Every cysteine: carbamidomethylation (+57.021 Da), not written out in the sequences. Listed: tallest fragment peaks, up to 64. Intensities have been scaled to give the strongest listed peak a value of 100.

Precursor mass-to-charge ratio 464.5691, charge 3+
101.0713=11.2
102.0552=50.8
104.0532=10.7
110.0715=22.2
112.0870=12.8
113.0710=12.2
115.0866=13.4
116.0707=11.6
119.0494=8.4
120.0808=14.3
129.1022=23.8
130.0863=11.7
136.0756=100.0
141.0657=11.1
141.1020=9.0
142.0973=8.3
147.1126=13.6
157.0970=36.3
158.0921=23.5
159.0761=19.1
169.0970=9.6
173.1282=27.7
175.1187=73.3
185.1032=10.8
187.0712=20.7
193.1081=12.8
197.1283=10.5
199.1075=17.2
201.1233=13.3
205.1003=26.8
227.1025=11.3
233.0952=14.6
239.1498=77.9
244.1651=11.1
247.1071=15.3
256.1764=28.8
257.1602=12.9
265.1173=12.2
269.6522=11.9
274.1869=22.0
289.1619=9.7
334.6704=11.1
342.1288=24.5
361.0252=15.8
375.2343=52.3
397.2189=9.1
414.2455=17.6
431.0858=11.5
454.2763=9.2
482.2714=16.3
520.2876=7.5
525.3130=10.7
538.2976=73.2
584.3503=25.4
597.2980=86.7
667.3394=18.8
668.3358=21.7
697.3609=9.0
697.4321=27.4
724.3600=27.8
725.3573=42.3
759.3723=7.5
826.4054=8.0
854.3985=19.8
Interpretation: VRPEDAGEYTVR [firm, 99%]
Mods: none
Mass error: +1.0 ppm
Intensity explained: 70%
Bonds covered: 9 of 11
Protein: non-specific serine/threonine protein kinase (bma-unc-22, A0A0K0JSP5)
Residues: 6252-6263
Taxon: Brugia malayi
Observed mass: 1390.685 Da
Ions assigned: 136.08 immonium Y, 597.30 b5, 239.15 b2-17, 175.12 y1, 538.30 y4, 375.23 y3, 102.06 immonium E, 725.36 b7, 256.18 b2, 724.36 y6, 173.13 internal-TV-28, 342.13 internal-PED, 158.09 y1-17, 274.19 y2, 668.34 b6, 187.07 internal-DA, 854.40 b8, 159.08 internal-DA-28, 667.34 y5, 199.11 internal-PE-28, 482.27 b4, 247.11 internal-YT-18, 120.08 b2-17^2, 201.12 internal-TV, 257.16 y2-17, 112.09 immonium R-17, 265.12 internal-YT, 269.65 y4^2, 227.10 internal-PE, 334.67 b6^2, 454.28 a4, 697.36 a7, 826.41 a8, 520.29 y4-18

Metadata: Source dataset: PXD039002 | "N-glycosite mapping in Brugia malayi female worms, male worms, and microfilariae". Origin (species): Brugia malayi. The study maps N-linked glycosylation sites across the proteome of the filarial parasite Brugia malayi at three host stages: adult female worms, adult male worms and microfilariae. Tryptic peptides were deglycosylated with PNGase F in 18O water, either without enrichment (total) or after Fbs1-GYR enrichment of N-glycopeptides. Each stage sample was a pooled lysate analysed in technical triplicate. Sample conditions: material: whole worms; time: adult male; treatment: PNGase F deglycosylation in 18O water; extract: total tryptic peptides (no enrichment). Digestion: trypsin. Mass spectrometer used: Q Exactive.